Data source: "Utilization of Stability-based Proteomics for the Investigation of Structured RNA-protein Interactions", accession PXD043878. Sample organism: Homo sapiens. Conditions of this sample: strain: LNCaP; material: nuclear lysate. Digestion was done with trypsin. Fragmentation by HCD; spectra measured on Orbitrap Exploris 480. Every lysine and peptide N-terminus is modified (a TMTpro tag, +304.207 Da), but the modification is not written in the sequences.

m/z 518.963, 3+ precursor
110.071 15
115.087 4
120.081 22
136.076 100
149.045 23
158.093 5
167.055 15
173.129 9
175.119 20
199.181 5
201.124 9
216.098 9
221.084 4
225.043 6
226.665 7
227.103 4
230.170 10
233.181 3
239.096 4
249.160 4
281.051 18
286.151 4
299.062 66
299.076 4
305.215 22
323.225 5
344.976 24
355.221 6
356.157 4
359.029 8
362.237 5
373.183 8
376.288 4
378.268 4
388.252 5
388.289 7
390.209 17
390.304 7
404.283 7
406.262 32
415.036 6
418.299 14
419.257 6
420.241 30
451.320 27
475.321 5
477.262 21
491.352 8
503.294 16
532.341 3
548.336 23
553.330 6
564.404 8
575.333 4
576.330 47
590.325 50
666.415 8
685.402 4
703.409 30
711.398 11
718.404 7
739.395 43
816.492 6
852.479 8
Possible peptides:
1. N(deam)GVYLLSLSQR [almost certain]
Modified residues: deamidation on N1; Formula: C63[13C]7H116N16[15N]2O21; Monoisotopic mass: 1553.8738 Da; Share of listed intensity explained: 53%; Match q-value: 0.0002; Protein's organism: Homo sapiens; Residues whose order the peaks leave open: S9-Q10
Peaks accounted for:
* 136.076 = immonium Y
* 158.093 = y1-NH3
* 173.129 = int LS-CO
* 175.119 = y1
* 201.124 = int LS
* 216.098 = int SQ
* 286.151 = y2-NH3
* 305.215 = intact tag
* 373.183 = y3-NH3
* 390.209 = y3
* 420.241 = b1
* 477.262 = b2
* 503.294 = y4
* 548.336 = a3
* 576.330 = b3
* 590.325 = y5
* 685.402 = y6-H2O
* 703.409 = y6
* 711.398 = a4
* 739.395 = b4
* 816.492 = y7
* 852.479 = b5